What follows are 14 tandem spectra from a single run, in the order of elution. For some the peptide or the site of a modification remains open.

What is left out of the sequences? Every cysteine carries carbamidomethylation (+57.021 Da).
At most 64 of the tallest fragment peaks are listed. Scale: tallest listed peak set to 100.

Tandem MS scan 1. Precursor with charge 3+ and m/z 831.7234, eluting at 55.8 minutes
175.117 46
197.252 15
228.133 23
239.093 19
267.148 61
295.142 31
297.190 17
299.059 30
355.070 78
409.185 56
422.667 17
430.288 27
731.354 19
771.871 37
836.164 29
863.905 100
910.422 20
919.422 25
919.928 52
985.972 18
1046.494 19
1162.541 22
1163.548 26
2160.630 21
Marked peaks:
175.117 y1 +R
430.288 y3 +RV
771.871 y13 2+
863.905 y15 2+ +PS
295.142 b2 +FF
409.185 b3 +N
1046.494 b9
919.422 y16-NH3 2+
1163.548 y20-H2O 2+
267.148 a2
228.133 NL internal
919.928 y16-NH3 2+ 13C
Possible identities:
1. FFNLDQPSPMNKPDEEGDRVR isolated at M+2	90%

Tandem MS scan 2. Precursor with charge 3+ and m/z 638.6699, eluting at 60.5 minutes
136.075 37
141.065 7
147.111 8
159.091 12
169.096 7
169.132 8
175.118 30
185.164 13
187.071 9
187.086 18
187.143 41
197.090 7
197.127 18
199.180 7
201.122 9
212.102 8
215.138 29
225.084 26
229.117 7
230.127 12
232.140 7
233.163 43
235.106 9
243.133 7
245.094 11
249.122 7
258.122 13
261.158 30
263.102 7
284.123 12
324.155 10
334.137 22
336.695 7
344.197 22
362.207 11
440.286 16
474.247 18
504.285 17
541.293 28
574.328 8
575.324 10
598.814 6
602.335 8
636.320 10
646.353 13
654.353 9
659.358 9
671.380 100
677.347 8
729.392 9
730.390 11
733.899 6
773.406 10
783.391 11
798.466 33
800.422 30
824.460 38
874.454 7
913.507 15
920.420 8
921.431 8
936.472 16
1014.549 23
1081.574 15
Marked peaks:
175.118 y1 +R
474.247 y4 +PMA
602.335 y5 +K
798.466 y7 +PV
1081.574 y10 +PGE
541.293 y10 2+
677.347 y13 2+ +SAN
733.899 y14 2+ +L
187.071 b2 +AD
334.137 b3 +F
229.117 y4-NH3 2+
Possible identities:
1. ADFLLSANPGEPVKPMAR isolated at M+1	99%

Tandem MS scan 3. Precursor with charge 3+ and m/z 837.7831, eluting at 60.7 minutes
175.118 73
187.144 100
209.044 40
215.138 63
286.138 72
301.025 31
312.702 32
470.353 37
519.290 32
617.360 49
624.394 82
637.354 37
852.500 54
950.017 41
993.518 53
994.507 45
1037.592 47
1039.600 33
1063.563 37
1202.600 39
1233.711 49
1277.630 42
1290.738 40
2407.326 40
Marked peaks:
624.394 y5
312.702 y5 2+
852.500 y7 +LD
1037.592 y9 +NA
519.290 y9 2+
1233.711 y11 +PV
617.360 y11 2+
1290.738 y12 +G
1063.563 y21 2+
286.138 b3 +VGE
993.518 b10
1277.630 b14
637.354 y12-NH3 2+
1202.600 b13-H2O
Possible identities:
1. VGEVVEHTAAVGAGPVNALDHALRK isolated at M+1	90%

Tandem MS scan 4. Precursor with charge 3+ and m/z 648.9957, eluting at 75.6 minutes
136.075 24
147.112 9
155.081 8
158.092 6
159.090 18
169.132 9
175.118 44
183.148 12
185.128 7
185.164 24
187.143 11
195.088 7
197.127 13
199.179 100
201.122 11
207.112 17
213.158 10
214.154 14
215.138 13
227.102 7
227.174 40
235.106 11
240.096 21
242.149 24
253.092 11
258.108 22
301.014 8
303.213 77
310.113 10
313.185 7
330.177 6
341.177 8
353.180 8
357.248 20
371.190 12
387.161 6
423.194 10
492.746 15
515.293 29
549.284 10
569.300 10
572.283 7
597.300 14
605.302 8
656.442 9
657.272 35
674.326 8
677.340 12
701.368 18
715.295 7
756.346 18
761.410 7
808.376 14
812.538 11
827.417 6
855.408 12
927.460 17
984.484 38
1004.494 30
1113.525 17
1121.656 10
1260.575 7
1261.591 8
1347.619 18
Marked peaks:
175.118 y1 +R
303.213 y2 +K
515.293 y4 +PD
701.368 y5 +W
927.460 y7 +PE
984.484 y8 +G
492.746 y8 2+
1113.525 y9 +E
1347.619 y11 +SF
227.174 b2 +LL
158.092 y1-NH3
199.179 a2
155.081 GP internal
201.122 IS internal
207.112 SF-CO internal
214.154 QI-CO internal
227.102 PE internal
235.106 SF internal
240.096 EQ-H2O internal
242.149 QI internal
258.108 EQ internal
341.177 PDK internal
353.180 LEQ-H2O internal
371.190 LEQ internal
159.090 imm W
Possible identities:
1. LLEQISFEGPEWPDKR isolated at M+1	95%

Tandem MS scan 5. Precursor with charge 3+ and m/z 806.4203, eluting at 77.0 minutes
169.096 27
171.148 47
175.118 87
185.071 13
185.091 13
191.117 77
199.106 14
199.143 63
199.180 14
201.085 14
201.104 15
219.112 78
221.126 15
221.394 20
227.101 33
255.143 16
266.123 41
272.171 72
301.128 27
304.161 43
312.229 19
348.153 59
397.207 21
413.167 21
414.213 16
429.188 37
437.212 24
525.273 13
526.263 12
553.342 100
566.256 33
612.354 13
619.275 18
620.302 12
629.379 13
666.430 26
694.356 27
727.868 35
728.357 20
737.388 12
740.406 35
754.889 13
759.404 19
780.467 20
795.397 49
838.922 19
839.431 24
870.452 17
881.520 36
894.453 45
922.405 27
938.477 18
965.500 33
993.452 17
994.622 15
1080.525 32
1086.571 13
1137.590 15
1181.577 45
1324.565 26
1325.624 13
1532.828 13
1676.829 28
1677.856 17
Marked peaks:
175.118 y1 +R
437.212 y3 +FD
219.112 y3 2+
566.256 y4 +E
694.356 y5 +K
795.397 y6 +T
894.453 y7 +V
965.500 y8 +A
1080.525 y9 +D
1181.577 y10 +T
754.889 y13 2+ +LDV
1676.829 y15 +PA
838.922 y15 2+
199.143 b2 +VV
312.229 b3 +I
612.354 b5 +YH
740.406 b6 +Q
171.148 a2
397.207 PALD internal
414.213 IYH internal
429.188 YHQ internal
839.431 y15 2+ 13C
Possible identities:
1. VVIYHQPALDVTDAVTKEFDR isolated at M+1	99%

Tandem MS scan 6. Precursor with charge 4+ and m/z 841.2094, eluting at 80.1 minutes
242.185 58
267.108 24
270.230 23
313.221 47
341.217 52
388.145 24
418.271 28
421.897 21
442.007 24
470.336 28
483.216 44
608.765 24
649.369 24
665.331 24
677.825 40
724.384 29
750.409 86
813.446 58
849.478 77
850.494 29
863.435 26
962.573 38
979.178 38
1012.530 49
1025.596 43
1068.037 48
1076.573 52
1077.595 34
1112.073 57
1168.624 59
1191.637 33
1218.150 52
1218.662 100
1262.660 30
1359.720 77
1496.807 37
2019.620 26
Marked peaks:
649.369 y5
750.409 y6 +T
849.478 y7 +V
962.573 y8 +I
1077.595 y9 +D
1191.637 y10 +N
1262.660 y11 +A
1359.720 y12 +P
1496.807 y13 +H
863.435 y15 2+ +ND
1012.530 y18 2+ +GLK
1076.573 y19 2+ +Q
1112.073 y20 2+ +A
1168.624 y21 2+ +L
1218.150 y22 2+ +V
979.178 y27 3+
242.185 b2 +IK
313.221 b3 +A
813.446 b8
1025.596 b10 +IV
1068.037 y19-NH3 2+
388.145 N(+0.98)GNT internal
Possible identities:
1. IKAIN(+0.98)GNTIVLAQGLKNDHPANDIVTVEFVR isolated at M+1	75%
2. IKAINGN(+0.98)TIVLAQGLKNDHPANDIVTVEFVR isolated at M+1	15%

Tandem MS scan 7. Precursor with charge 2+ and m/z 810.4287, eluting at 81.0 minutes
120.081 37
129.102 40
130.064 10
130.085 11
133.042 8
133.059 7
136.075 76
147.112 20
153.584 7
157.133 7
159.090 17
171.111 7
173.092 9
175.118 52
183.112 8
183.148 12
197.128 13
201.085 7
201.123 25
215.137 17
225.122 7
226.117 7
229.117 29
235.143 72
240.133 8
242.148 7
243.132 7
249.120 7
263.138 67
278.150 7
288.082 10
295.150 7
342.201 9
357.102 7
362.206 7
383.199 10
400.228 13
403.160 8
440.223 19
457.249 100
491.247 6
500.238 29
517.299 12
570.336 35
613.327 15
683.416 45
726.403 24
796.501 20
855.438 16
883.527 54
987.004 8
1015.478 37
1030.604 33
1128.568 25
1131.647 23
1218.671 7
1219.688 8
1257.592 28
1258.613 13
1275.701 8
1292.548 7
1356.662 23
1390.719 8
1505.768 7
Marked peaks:
175.118 y1 +R
400.228 y3 +PQ
457.249 y4 +G
570.336 y5 +I
683.416 y6 +L
796.501 y7 +I
883.527 y8 +S
1030.604 y9 +F
1131.647 y10 +T
1218.671 y11 +S
1275.701 y12 +G
1390.719 y13 +D
1505.768 y14 +D
229.117 b2 +LD
383.199 y3-NH3
440.223 y4-NH3
201.123 a2
171.111 IG internal
226.117 PQ internal
249.120 TF internal
288.082 DDG internal
120.081 imm F
Possible identities:
1. LDDGSTFSILIGPQR isolated at M+1	90%

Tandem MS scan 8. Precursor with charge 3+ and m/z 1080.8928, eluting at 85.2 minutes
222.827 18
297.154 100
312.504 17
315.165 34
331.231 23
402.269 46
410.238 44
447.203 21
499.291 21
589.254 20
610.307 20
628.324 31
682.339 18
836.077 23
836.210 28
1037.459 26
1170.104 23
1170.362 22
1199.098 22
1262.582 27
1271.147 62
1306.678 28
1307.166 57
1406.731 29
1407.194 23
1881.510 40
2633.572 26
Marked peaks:
331.231 y3 +LAK
402.269 y4 +A
1271.147 y25 2+
1306.678 y26 2+ +A
1406.731 y28 2+ +AE
315.165 b3 +NVT
499.291 b5 +LA
628.324 b6 +E
1170.104 y23-H2O 2+
297.154 b3-H2O
410.238 b4-H2O
610.307 b6-H2O
682.339 b7-NH3
Possible identities:
1. NVTLAEAPSYGRPGILYNAASSGSQAYVALAK isolated at M+1	60%

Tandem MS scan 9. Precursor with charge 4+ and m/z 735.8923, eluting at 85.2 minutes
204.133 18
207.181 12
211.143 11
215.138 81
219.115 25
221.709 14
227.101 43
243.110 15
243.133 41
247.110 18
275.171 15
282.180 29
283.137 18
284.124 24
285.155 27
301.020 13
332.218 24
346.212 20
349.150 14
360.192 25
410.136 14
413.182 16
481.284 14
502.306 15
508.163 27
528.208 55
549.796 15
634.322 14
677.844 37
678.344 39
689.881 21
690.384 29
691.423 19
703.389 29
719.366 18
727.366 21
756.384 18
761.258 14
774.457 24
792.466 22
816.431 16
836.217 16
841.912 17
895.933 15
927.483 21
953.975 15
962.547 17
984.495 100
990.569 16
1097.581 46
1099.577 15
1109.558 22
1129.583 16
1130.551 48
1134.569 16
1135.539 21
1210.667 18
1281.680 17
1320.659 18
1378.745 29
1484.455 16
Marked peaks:
727.366 y6
927.483 y8 +TV
984.495 y9 +G
1097.581 y10 +I
1210.667 y11 +L
1378.745 y13 +PA
689.881 y13 2+
243.133 b2 +LE
215.138 a2
282.180 PAL internal
284.124 DPA internal
413.182 PEW internal
481.284 PVRQ internal
528.208 PEWD internal
691.423 PVRQPL internal
690.384 y13 2+ 13C
Possible identities:
1. LEPVRQPLTPEWDPALIGTVCHAALR isolated at M+1	90%

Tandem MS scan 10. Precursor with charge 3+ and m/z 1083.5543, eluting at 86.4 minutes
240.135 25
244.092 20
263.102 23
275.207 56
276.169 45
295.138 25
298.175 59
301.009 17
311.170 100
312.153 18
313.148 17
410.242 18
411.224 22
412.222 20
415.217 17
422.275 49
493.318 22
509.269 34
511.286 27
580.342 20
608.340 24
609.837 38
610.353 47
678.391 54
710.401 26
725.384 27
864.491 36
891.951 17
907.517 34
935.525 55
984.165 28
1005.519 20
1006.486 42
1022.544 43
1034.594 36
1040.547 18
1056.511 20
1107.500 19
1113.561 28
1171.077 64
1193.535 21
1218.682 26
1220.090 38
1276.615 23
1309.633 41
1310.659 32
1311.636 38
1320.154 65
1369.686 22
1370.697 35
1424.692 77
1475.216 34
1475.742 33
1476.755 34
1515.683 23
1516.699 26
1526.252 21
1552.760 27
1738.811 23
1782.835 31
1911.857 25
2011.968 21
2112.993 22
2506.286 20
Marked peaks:
275.207 y2 +KK
422.275 y3 +F
493.318 y4 +A
678.391 y6 +NA
864.491 y8 +SV
935.525 y9 +A
1034.594 y10 +V
1309.633 y12 +CD
1424.692 y13 +D
1552.760 y14 +K
1782.835 y16 +TE
1056.511 y19 2+ +TVE
1220.090 y22 2+ +VDL
1320.154 y24 2+ +SL
1369.686 y25 2+ +V
1475.216 y27 2+ +PN
298.175 b3 +VPT
509.269 b5 +PN
608.340 b6 +V
907.517 b9 +SLV
1022.544 b10 +D
1311.636 y24-NH3 2+
1005.519 b10-NH3
1218.682 b12-H2O
1276.615 b24-NH3 2+
580.342 a6
276.169 FK internal
295.138 TPN-H2O internal
311.170 PNV internal
313.148 TPN internal
415.217 SLVD internal
511.286 PNVSL internal
610.353 PNVSLV internal
Possible identities:
1. VPTPNVSLVDLTVETEKDCDVASVNAAFKK isolated at M+2	99%

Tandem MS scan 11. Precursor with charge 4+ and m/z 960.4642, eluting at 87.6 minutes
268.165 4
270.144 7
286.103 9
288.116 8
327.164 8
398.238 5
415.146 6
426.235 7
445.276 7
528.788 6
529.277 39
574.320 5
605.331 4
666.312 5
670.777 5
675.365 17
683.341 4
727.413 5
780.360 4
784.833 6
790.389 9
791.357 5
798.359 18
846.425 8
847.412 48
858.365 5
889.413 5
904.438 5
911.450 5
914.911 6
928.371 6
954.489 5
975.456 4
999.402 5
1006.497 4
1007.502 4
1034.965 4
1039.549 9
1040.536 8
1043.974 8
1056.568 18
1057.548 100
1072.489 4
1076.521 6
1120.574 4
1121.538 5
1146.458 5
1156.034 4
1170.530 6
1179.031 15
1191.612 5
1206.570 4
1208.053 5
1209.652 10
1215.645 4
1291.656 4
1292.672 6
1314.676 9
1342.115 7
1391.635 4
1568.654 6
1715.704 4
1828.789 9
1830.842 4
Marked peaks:
445.276 y4
574.320 y5 +E
675.365 y6 +T
790.389 y7 +N(+0.98)
847.412 y8 +G
1057.548 y10 +PI
529.277 y10 2+
1314.676 y13 +TGV
928.371 b9
999.402 b10 +A
1146.458 b11 +F
670.777 b13 2+ +GH
1568.654 b15 +LD
784.833 b15 2+
1715.704 b16 +F
858.365 b16 2+
1828.789 b17 +L
914.911 b17 2+
1121.538 b21 2+
1179.031 b22 2+ +D
1342.115 b26 2+
1391.635 b27 2+ +V
1039.549 y10-H2O
1040.536 y10-NH3
286.103 b3-H2O
415.146 b4-H2O
1034.965 b19-NH3 2+
1170.530 b22-NH3 2+
268.165 PIG internal
270.144 PAT internal
288.116 SEA internal
327.164 PATG internal
426.235 PATGV internal
Possible identities:
1. DTSEAETGHAFGHLDFLKEVGDPATGVPIGN(+0.98)TEANLK	90%

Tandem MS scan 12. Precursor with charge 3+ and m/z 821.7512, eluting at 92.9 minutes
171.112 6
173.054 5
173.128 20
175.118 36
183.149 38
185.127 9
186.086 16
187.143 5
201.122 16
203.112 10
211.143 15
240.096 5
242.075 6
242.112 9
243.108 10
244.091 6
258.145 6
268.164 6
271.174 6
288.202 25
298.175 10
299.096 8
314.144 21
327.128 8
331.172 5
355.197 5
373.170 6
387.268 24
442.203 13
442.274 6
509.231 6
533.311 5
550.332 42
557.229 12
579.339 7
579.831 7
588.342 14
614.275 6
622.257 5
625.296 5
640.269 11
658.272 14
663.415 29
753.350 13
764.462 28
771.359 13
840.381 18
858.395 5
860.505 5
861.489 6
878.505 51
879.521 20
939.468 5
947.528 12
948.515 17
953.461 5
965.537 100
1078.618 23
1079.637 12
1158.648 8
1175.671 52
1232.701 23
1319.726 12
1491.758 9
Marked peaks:
175.118 y1 +R
288.202 y2 +L
387.268 y3 +V
550.332 y4 +Y
663.415 y5 +L
764.462 y6 +T
878.505 y7 +N
965.537 y8 +S
1078.618 y9 +L
1175.671 y10 +P
588.342 y10 2+
1232.701 y11 +G
1319.726 y12 +S
186.086 b3 +AGG
314.144 b4 +Q
442.203 b5 +Q
557.229 b6 +D
658.272 b7 +T
771.359 b8 +I
858.395 b9 +S
271.174 y2-NH3
533.311 y4-NH3
947.528 y8-H2O
948.515 y8-NH3
1158.648 y10-NH3
579.339 y10-H2O 2+
579.831 y10-NH3 2+
640.269 b7-H2O
753.350 b8-H2O
840.381 b9-H2O
953.461 b10-H2O
171.112 IG internal
173.054 GD internal
173.128 IS-CO internal
183.149 PL-CO internal
201.122 IS internal
211.143 PL internal
242.112 SGP internal
243.108 GGQ internal
244.091 QD internal
258.145 SIG internal
268.164 GPL internal
298.175 PLS internal
355.197 SGPL internal
373.170 SIGD internal
Possible identities:
1. AGGQQDTISIGDSGPLSNTLYVLR isolated at M+1	99%

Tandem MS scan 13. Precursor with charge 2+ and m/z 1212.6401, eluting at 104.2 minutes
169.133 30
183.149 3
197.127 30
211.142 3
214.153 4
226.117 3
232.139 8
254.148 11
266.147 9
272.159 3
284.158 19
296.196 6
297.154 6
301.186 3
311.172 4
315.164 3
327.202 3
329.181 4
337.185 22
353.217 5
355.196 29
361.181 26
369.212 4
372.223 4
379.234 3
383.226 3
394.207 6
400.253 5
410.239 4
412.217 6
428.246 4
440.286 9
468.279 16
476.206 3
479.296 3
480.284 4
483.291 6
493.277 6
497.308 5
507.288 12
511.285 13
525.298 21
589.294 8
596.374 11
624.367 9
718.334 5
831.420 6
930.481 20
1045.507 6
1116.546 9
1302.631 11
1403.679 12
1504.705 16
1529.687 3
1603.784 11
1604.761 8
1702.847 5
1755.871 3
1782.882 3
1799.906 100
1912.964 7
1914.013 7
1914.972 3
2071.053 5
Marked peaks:
232.139 y2 +GR
361.181 y3 +E
476.206 y4 +D
589.294 y5 +L
718.334 y6 +E
831.420 y7 +I
930.481 y8 +V
1045.507 y9 +D
1116.546 y10 +A
1302.631 y11 +W
1403.679 y12 +T
1504.705 y13 +T
1603.784 y14 +V
1702.847 y15 +V
1799.906 y16 +P
1912.964 y17 +L
2071.053 y19 +SA
254.148 b3 +GVP
353.217 b4 +V
511.285 b6 +SA
624.367 b7 +L
1782.882 y16-NH3
493.277 b6-H2O
483.291 a6
596.374 a7
169.133 VP-CO internal
183.149 LP-CO internal
197.127 VP internal
211.142 LP internal
266.147 PVS-H2O internal
272.159 SAL internal
284.158 PVS internal
296.196 VPV internal
355.196 PVSA internal
369.212 SALP internal
383.226 VPVS internal
468.279 PVSAL internal
Possible identities:
1. GVPVSALPVVTTWADVIELDEGR isolated at M+1	99%

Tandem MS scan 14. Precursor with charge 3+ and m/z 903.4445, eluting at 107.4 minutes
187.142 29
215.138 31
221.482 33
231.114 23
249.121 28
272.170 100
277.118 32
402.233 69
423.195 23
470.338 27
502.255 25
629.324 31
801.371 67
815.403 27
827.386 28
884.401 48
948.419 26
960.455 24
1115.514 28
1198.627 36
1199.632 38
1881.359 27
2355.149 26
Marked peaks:
272.170 y2 +PR
629.324 y5 +EVE
801.371 y7 +GD
948.419 y8 +M(+15.99)
Possible identities:
1. VTLEDLTGVDEIFTILM(+15.99)GDEVEPR isolated at M+1	60%

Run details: This one is from Nitrospira moscoviensis. Sample details: run type: fraction series; strain: M-1; genome: NZ_CP011801.1; material: cells; medium: NOB mineral salts medium with nitrite; setting: membrane bioreactor, steady state; extract: soluble protein fraction, high pH reversed-phase fractionated; fraction: high pH fraction 6. Protease used: trypsin. The peptides were measured on Q Exactive.